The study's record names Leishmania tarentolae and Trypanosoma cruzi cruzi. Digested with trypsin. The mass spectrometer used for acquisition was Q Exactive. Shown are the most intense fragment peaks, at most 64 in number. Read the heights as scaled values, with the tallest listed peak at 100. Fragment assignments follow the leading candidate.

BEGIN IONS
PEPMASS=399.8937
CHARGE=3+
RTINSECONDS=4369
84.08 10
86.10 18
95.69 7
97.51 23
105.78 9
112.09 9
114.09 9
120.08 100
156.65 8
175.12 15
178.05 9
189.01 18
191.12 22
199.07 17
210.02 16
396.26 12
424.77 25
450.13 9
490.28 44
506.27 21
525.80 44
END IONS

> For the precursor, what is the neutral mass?
1196.659 Da [(m/z − 1.00728) × 3].

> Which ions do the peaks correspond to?
175.12 (y1); 396.26 (y6++); 424.77 (y7++); 490.28 (y8++); 525.80 (y9++); 191.12 (a2); 86.10 (immonium L/I); 112.09 (immonium R-NH3); 120.08 (immonium F)

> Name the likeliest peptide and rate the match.
FAMGHILPRR
Reliability: very high, 99%

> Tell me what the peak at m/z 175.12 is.
The identity of the m/z 175.12 peak is y1: the last residue (R), charge 1+.

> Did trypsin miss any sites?
The sequence shows 1: after R9.

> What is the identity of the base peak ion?
The peak at m/z 120.08 is the ion immonium F, which here means the immonium ion of phenylalanine.